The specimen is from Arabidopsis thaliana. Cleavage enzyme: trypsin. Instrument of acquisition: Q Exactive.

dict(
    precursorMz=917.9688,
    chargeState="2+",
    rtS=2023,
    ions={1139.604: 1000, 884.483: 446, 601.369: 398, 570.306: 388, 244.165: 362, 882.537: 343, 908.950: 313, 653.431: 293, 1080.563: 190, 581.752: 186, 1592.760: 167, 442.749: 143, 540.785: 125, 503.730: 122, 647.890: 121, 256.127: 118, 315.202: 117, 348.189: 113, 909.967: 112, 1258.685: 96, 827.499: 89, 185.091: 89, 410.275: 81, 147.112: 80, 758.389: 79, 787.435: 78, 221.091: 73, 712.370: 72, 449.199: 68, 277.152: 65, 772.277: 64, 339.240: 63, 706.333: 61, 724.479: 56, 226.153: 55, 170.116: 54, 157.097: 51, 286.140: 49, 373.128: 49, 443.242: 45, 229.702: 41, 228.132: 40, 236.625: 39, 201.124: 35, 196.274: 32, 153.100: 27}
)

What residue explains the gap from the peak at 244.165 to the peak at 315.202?
Subtraction gives 71.037, which matches the residue mass of alanine (A) (71.037).

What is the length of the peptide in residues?
17 amino acid residues.

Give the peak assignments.
* 147.112 = y1
* 221.091 = b2
* 226.153 = y2-H2O
* 244.165 = y2
* 286.140 = int GVE
* 315.202 = y3
* 339.240 = int PLK
* 410.275 = int APLK
* 449.199 = b4
* 653.431 = y6
* 758.389 = y14 2+
* 882.537 = y9

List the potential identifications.
YGVEENNFGTAPLKAPK
Confidence: 0.99